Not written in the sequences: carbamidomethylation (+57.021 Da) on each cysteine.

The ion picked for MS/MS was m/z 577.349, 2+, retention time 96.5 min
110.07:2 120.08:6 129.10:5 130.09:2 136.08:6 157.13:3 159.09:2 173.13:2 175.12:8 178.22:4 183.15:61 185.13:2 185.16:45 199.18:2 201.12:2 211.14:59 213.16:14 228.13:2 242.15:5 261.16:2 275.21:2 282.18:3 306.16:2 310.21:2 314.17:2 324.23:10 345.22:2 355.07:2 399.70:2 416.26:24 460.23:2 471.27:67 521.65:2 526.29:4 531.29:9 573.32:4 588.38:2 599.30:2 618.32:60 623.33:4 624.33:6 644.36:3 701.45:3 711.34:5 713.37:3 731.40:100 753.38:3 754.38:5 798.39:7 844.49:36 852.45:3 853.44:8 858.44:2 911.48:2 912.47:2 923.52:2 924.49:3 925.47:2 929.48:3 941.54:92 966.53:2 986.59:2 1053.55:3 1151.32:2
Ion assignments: 175.12 y1 | 345.22 y3 | 416.26 y4 | 531.29 y5 | 618.32 y6 | 731.40 y7 | 844.49 y8 | 941.54 y9 | 471.27 y9^2 | 213.16 b2 | 310.21 b3 | 185.16 a2 | 173.13 IS-28 internal | 183.15 IP-28 internal | 201.12 IS internal | 211.14 IP internal | 242.15 AGL internal | 324.23 IPL internal | 526.29 PLISD internal
First choice: VIPLISDAGLR, probability 0.99
Molecular formula: C52H92N14O15
Theoretical neutral mass: 1152.6867 Da
Intensity explained: 82%
Cleavages seen: 8 of 10
Order taken from the database: V1-I2, G9-L10

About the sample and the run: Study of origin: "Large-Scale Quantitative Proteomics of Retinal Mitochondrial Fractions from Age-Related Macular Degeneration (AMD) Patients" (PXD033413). The biological source of the sample is Homo sapiens. Recorded for this sample: material: retinal pigment epithelium, organelle-enriched fraction; clinical group: early AMD (Minnesota Grading System stage 2). Digestion: trypsin. Instrument used: Orbitrap Fusion Lumos.